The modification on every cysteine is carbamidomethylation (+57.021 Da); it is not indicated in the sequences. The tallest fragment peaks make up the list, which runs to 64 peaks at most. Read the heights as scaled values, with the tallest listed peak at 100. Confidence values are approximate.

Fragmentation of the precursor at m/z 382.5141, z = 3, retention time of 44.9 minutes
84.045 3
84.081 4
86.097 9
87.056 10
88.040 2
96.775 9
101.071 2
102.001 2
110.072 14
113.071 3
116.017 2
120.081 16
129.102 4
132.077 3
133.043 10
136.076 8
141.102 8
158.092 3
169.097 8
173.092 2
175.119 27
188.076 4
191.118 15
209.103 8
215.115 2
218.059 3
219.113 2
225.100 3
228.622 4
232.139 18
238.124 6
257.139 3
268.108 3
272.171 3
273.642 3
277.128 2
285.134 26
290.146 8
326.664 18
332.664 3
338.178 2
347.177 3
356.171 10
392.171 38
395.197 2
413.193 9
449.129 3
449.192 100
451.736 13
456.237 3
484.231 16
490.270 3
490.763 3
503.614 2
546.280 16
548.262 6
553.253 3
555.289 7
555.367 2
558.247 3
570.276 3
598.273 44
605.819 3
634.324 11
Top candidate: FHAGANVGCGR
Probability: 99%
Chemical formula: C47H72N18O14S; Monoisotopic mass: 1144.5196 Da; Precursor mass error: +0.7 ppm; Bonds covered: 9 of 10; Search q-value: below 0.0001; Protein match: Large ribosomal subunit protein bL27 (rpmA, P0A7M0); Residues: 45-55; Protein's organism: Escherichia coli; Observed mass: 1144.520 Da; Residues the ladder does not order: F1-H2
Ions assigned:
84.045 3 unknown
84.081 4 unknown
86.097 9 unknown
87.056 10 imm(N)
88.040 2 unknown
96.775 9 unknown
101.071 2 unknown
102.001 2 unknown
110.072 14 imm(H)
113.071 3 unknown
116.017 2 unknown
120.081 16 imm(F)
129.102 4 unknown
132.077 3 unknown
133.043 10 imm(C(cam))
136.076 8 unknown
141.102 8 unknown
158.092 3 y1-NH3
169.097 8 unknown
173.092 2 unknown
175.119 27 y1
188.076 4 y3-NH3(2+)
191.118 15 unknown
209.103 8 int(HA)
215.115 2 y2-NH3
218.059 3 int(GC)
219.113 2 unknown
225.100 3 y4(2+)
228.622 4 unknown
232.139 18 y2
238.124 6 unknown
257.139 3 a2
268.108 3 unknown
272.171 3 unknown
273.642 3 unknown
277.128 2 unknown
285.134 26 b2
290.146 8 unknown
326.664 18 unknown
332.664 3 unknown
338.178 2 unknown
347.177 3 unknown
356.171 10 b3
392.171 38 y3
395.197 2 unknown
413.193 9 b4
449.129 3 unknown
449.192 100 y4
451.736 13 unknown
456.237 3 a5
484.231 16 b5
490.270 3 unknown
490.763 3 unknown
503.614 2 unknown
546.280 16 unknown
548.262 6 y5
553.253 3 unknown
555.289 7 unknown
555.367 2 unknown
558.247 3 unknown
570.276 3 a6
598.273 44 b6
605.819 3 unknown
634.324 11 unknown

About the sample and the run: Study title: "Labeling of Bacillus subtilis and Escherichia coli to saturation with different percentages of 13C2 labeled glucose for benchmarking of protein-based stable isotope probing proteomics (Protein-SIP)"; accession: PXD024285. Organisms in this study: Escherichia coli and Bacillus subtilis subsp. subtilis 6051-HGW. The protease here was trypsin. Which instrument and fragmentation? Q Exactive Plus and HCD.